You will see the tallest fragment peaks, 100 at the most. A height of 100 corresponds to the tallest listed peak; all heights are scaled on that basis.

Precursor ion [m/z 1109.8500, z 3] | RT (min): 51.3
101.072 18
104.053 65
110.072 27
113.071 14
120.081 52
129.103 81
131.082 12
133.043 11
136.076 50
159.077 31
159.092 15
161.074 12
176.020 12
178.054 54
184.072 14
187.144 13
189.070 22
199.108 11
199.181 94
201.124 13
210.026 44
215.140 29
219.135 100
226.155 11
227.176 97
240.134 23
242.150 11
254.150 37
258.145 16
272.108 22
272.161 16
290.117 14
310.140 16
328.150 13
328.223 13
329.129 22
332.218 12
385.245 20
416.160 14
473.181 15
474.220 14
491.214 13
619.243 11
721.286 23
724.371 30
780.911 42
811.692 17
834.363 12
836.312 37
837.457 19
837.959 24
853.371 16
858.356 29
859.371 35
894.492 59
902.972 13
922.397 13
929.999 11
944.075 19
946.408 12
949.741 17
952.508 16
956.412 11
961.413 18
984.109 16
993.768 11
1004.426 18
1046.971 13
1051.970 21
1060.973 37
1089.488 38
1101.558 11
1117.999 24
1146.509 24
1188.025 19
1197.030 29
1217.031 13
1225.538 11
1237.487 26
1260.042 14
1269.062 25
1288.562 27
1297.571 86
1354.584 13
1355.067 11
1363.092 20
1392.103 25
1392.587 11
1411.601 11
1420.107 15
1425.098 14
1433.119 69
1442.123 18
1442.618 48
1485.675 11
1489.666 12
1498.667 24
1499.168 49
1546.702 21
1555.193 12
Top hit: KESESC(+57.02)DC(+57.02)LQGFQLTHSLGGGTGSGMGTLLIS
ID confidence: 0.99
Elemental formula: C137H223N39O51S3 | Precursor mass error: +1.9 ppm | Backbone bonds with an ion: 18 of 31 | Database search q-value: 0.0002 | Observed mass: 3326.528 Da
Fragment matches:
219.135  y2
227.176  internal LL
199.181  internal LL-CO
1297.571  b25^2
1433.119  b28-H2O^2
104.053  immonium M
120.081  immonium F
1499.168  b29^2 13C
1442.618  b28^2 13C
1089.488  b19^2
836.312  b7
1060.973  b18^2
254.150  internal GTL-H2O
159.077  internal GT
1197.030  b22^2
215.140  internal LT
110.072  immonium H
1288.562  b25-H2O^2
1237.487  b10
1269.062  b24^2
1117.999  b20^2
1146.509  b21^2
1498.667  b29^2
240.134  b2-H2O
721.286  b6
189.070  internal GM
272.108  internal MGT-H2O
1546.702  b30-NH3^2
1051.970  b18-H2O^2
1363.092  b26^2
385.245  internal GTLL
1188.025  b22-H2O^2
1004.426  b17^2
101.072  immonium Q
1442.123  b28^2
272.161  internal GTL
258.145  b2
1260.042  b24-H2O^2
290.117  internal MGT
474.220  b4
1354.584  b26-NH3^2
187.144  internal LT-CO
1217.031  b23-NH3^2
328.223  internal TLL
328.150  b3-NH3
201.124  y2-H2O
1555.193  b30^2
1489.666  b29-H2O^2
161.074  internal GM-CO
131.082  internal GT-CO
332.218  y3
619.243  b10^2
133.043  immonium C(cam)
1101.558  y23-NH3^2
1225.538  b23^2
242.150  internal LQ

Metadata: Sampled organism(s): Macrostomum lignano. The sample: strain: DV1; material: tail tissue; extract: deglycosylated. Protein cleavage by Lys-N. Acquired on Q Exactive with HCD.